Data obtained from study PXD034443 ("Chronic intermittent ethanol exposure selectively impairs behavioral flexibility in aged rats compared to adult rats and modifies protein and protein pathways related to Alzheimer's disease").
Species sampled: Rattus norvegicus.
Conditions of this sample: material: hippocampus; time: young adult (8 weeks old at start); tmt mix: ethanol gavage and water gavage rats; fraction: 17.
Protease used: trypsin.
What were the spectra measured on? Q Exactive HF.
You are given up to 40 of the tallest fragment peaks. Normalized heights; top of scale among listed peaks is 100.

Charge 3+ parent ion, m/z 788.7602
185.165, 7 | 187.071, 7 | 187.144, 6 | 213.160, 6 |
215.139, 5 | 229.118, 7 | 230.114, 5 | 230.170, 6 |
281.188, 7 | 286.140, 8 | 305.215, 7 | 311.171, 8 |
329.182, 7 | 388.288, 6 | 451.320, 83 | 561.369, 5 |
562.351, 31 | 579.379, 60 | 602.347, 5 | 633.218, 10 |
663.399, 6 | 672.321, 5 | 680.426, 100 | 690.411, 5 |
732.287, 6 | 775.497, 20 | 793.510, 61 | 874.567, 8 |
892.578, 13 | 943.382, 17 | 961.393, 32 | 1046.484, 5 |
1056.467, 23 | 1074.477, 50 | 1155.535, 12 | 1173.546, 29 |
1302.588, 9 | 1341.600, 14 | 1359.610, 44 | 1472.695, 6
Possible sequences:
  LGGTIDDC(cam)ELVEGLVLTQK(tmtpro) (0.99)
PTMs: carbamidomethylation on C8 and a TMTpro tag on K19
Chemical formula: C96[13C]7H175N23[15N]2O35S
Theoretical neutral mass: 2363.2579 Da
Backbone bonds with an ion: 12 of 18
From protein: T-complex protein 1 subunit delta (Cct4, Q7TPB1)
Location: 214-232
Residues the ladder does not order: L1-T4, I5-D7, C8-E9
Annotated peaks:
451.320	y1
579.379	y2
680.426	y3
793.510	y4
892.578	y5
329.182	b4
672.321	b7
961.393	b9
1074.477	b10
1173.546	b11
1302.588	b12
1359.610	b13
1472.695	b14
561.369	y2-H2O
562.351	y2-NH3
663.399	y3-NH3
775.497	y4-H2O
874.567	y5-H2O
311.171	b4-H2O
943.382	b9-H2O
1056.467	b10-H2O
1155.535	b11-H2O
1341.600	b13-H2O
1046.484	a10
185.165	internal-LV-CO
187.071	internal-EG
187.144	internal-TI-CO
213.160	internal-LV
215.139	internal-TI
229.118	internal-ID
230.114	internal-TQ
286.140	internal-VEG
305.215	tag ion